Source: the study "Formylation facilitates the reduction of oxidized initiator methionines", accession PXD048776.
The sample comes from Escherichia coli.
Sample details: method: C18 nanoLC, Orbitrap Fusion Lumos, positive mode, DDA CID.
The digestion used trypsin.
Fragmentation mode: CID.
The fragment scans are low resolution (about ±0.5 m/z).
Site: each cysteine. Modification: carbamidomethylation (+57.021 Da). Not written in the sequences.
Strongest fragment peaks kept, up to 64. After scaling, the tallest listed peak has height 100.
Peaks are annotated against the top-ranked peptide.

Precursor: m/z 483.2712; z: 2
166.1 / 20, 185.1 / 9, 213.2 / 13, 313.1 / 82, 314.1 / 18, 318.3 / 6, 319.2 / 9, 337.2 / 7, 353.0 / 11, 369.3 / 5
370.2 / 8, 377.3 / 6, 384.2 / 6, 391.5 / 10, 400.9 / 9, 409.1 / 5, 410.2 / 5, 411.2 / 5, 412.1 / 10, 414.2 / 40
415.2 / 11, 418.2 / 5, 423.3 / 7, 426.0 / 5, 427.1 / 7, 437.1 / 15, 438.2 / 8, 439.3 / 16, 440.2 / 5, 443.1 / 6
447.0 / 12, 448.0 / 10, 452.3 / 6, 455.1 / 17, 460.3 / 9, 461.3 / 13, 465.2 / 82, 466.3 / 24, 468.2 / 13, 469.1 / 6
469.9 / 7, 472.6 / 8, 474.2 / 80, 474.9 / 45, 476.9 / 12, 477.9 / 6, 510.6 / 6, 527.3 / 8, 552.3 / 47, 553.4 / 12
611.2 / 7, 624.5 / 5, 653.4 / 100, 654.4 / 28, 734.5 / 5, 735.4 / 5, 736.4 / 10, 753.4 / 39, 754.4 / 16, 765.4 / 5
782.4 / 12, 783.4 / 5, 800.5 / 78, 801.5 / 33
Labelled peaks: y1 +F 166.1, y2 +F 313.1, y3 +T 414.2, y4 +L 527.3, y6 +PE 753.4, b2 +IV 213.2, b4 +PE 439.3, b5 +L 552.3, b6 +T 653.4, b7 +F 800.5, b7-H2O 782.4, a2 185.1, parent-H2O++ 474.2, y3 isotope 415.2, b4 isotope 440.2, b5 isotope 553.4, b6 isotope 654.4, y6 isotope 754.4, b7-H2O isotope 783.4, b7 isotope 801.5
Peptide: IVPELTFF
Estimated probability: 99%
Chemical formula: C49H72N8O12
Theoretical neutral mass: 964.5270 Da
Error: +0.9 ppm
Share of listed intensity explained: 57%
Protein: Ribosome-binding factor A (rbfA, P0A7G4)
Protein positions: 91-98
Neutral mass: 964.528 Da
Order taken from the database: I1-V2, P3-E4